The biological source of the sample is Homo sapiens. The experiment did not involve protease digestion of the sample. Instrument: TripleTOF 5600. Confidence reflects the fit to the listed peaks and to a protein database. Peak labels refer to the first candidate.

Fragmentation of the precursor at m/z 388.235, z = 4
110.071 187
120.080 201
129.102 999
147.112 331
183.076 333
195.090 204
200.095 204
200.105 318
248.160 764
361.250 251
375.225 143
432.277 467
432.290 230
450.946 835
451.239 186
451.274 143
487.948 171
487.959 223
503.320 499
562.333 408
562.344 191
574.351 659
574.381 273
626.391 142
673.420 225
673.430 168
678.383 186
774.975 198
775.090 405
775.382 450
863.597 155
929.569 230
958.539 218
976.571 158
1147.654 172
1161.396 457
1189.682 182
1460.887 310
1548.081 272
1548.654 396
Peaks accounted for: 110.07 [imm H], 129.10 [y1-H2O], 147.11 [y1], 183.08 [b2-NH3], 195.09 [GH internal], 200.11 [b2], 248.16 [y2], 361.25 [y3], 375.23 [y12 3+], 432.28 [y4], 450.95 [y14 3+], 451.27 [y14 3+ 13C], 503.32 [y5], 562.33 [y12 2+], 574.35 [y6], 626.39 [y13 2+], 673.42 [y7], 678.38 [b7], 929.57 [y10], 958.54 [b10-H2O], 976.57 [b10], 1189.68 [b13], 1460.89 [y15-H2O]
Peptide matches:
1. AQVKGHGAKVAAALTK (confident)
Mods: none
Calculated monoisotopic mass: 1548.9100 Da
Bond coverage: 12 of 15
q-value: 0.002
Protein match: Hemoglobin subunit alpha (HBA, P01966)
Residues: 54-69
Organism: Bos taurus
Observed mass: 1548.911 Da